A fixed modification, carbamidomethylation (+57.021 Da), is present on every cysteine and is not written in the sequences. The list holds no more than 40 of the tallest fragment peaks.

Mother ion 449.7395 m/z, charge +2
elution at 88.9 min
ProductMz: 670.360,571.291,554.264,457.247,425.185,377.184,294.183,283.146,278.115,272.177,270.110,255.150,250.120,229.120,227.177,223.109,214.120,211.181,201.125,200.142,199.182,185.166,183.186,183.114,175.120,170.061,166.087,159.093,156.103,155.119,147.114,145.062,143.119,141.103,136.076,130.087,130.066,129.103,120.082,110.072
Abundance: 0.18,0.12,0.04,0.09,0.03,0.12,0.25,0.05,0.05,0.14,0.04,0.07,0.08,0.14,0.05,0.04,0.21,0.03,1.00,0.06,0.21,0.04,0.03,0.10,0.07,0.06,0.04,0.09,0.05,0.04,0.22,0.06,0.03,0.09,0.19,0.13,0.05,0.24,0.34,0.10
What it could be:
1) DLVNYFK - almost certain, 99%
Modifications: none | Molecular formula: C43H63N9O12 | Error: +5.4 ppm | Explained intensity: 69% | Bonds covered: 5 of 6 | Neutral mass: 897.464 Da | Order not shown by the fragments: D1-L2
Explained peaks: 201.125 a2, 120.082 imm. F, 294.183 y2, 129.103 y1-H2O, 147.114 y1, 214.120 VN internal, 136.076 imm. Y, 670.360 y5, 229.120 b2, 130.087 y1-NH3, 377.184 VNY internal, 571.291 y4, 457.247 y3, 250.120 NY-CO internal, 278.115 NY internal, 554.264 y4-NH3, 425.185 NYF internal

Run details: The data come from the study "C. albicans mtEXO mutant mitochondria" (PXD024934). Organism: Candida albicans. Sample details: material: isolated mitochondria; extract: FASP trypsin digest. The protein sample was treated with trypsin for digestion. Fragmentation was carried out by HCD, with LTQ Orbitrap Elite as the instrument.